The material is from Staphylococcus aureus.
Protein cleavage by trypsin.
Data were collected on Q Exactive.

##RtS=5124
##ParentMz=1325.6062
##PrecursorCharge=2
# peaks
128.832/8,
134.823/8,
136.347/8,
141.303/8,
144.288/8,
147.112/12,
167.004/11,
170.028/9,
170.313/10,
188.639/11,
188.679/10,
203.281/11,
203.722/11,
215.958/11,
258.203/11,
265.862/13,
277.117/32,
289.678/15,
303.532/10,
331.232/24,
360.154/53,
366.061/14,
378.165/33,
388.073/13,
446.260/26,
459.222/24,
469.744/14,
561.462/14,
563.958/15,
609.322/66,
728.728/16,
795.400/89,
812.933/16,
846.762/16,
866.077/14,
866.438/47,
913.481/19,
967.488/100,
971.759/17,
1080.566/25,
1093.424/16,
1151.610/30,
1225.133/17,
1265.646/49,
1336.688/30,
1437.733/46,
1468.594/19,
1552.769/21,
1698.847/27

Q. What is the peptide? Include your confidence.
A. FETVMNDDFNTANAITAWYDLAK (very strong, 99%)

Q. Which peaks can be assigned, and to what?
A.
m/z 147.112: y1 +K
m/z 331.232: y3 +LA
m/z 446.260: y4 +D
m/z 609.322: y5 +Y
m/z 795.400: y6 +W
m/z 866.438: y7 +A
m/z 967.488: y8 +T
m/z 1080.566: y9 +I
m/z 1151.610: y10 +A
m/z 1265.646: y11 +N
m/z 1336.688: y12 +A
m/z 1437.733: y13 +T
m/z 1698.847: y15 +FN
m/z 277.117: b2 +FE
m/z 378.165: b3 +T
m/z 360.154: b3-H2O
m/z 459.222: b4-H2O

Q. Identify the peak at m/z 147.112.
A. m/z 147.112: y1, the last residue (K), charge 1+.

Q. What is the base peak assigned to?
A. m/z 967.488 is identified as y8, representing the last 8 residues (TAWYDLAK), charge 1+.

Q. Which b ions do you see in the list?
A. b2 and b3.

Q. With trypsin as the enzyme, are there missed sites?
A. None were missed.